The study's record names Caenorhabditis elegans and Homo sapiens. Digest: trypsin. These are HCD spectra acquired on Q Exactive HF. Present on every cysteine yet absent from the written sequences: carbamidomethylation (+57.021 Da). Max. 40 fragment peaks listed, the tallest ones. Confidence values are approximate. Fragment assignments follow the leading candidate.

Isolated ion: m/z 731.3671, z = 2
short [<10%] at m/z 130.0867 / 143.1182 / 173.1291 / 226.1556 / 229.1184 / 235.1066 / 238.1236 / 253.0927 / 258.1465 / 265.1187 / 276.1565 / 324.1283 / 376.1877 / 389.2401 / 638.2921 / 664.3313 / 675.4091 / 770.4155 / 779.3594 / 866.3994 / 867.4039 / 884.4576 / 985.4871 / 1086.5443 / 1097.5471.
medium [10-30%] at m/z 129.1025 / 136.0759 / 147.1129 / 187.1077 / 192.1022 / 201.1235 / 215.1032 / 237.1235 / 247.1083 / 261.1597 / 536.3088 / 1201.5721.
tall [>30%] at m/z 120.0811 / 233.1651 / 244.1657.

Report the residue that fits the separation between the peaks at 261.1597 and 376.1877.
Delta = 115.0280; match: aspartate (D) (residue mass 115.0269).

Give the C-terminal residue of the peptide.
Lysine (K).

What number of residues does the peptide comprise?
Residues: 12.

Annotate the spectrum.
F immonium at 120.0811; y1-H2O at 129.1025; y1-NH3 at 130.0867; y1 at 147.1129; ID-CO internal at 201.1235; ID internal at 229.1184; a2 at 233.1651; SF internal at 235.1066; y2-H2O at 258.1465; b2 at 261.1597; y2 at 276.1565; b3 at 376.1877; y3 at 389.2401; y4 at 536.3088; y6 at 770.4155; b7 at 779.3594; y7 at 884.4576; y8 at 985.4871; y9 at 1086.5443; y10 at 1201.5721

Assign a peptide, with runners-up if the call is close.
FIDTTNSFFLEK
Est. probability: 99%

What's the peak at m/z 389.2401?
m/z 389.2401 is due to y3, that is, the last 3 residues (LEK), charge 1+.

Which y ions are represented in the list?
y1, y2, y3, y4, y6, y7, y8, y9 and y10.

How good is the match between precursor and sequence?
Compared with the calculated m/z (731.3666), the error amounts to +0.6 ppm.